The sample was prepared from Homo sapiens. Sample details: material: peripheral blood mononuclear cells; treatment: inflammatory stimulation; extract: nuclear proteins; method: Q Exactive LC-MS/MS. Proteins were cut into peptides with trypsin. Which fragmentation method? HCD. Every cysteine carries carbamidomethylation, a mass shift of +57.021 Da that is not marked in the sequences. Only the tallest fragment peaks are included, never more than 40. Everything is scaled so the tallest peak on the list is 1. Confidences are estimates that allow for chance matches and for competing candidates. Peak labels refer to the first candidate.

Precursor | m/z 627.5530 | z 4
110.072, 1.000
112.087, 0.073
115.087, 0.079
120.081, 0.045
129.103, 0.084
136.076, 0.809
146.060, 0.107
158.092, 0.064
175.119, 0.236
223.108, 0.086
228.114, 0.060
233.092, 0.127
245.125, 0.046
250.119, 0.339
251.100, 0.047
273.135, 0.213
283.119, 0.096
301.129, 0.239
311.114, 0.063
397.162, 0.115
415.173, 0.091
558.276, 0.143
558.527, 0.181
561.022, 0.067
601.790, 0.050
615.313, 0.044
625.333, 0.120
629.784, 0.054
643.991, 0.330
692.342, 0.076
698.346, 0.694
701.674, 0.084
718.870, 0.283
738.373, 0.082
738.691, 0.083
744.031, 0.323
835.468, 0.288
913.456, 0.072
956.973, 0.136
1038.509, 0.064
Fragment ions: 175.119: y1+; 625.333: y5+; 835.468: y7+; 718.870: y12++; 643.991: y16+++; 698.346: y17+++; 744.031: y18+++; 558.276: y18++++; 415.173: b3+; 158.092: y1-NH3+; 245.125: y2-NH3+; 913.456: y15-NH3++; 956.973: y16-NH3++; 1038.509: y17-NH3++; 397.162: b3-H2O+; 250.119: a2+; 273.135: YH-CO internal; 301.129: YH internal; 110.072: immonium H; 112.087: immonium R-NH3; 136.076: immonium Y; 558.527: y18++++ iso1
Interpretation: NYHYSSYRPTSCRPLSYLSR
Estimated confidence: probable
Molecular formula: C110H163N33O33S; Calculated monoisotopic mass: 2506.1812 Da; Mass error: +0.7 ppm; Protein match: Keratin-associated protein 24-1 (KRTAP24-1, Q3LI83); Protein positions: 207-226; Protein's organism: Homo sapiens; Precursor neutral mass: 2506.183 Da; Residues the ladder does not order: N1-Y2, S5-R8, P9-R13, P14-L15, S16-S19